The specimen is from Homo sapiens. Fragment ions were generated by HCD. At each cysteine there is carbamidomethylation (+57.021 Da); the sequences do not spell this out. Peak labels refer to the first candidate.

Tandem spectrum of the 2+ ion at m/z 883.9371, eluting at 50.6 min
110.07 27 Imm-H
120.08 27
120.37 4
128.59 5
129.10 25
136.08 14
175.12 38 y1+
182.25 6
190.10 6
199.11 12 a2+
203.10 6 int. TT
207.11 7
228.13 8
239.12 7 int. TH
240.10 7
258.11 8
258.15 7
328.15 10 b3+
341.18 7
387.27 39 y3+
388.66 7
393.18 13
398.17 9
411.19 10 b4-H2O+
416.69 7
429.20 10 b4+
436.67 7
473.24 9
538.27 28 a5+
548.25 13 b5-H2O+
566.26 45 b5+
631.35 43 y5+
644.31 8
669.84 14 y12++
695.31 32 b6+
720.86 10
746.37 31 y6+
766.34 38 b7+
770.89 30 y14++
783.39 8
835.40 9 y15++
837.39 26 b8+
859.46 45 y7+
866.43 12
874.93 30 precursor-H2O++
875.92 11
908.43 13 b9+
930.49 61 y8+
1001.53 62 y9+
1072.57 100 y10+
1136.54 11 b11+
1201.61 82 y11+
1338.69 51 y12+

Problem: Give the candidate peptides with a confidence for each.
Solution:
- PETTHEAAAIDEDVLR: very strong, 99%

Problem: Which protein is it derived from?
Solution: RING-type E3 ubiquitin-protein ligase PPIL2 (PPIL2, Q13356), residues 257 to 272.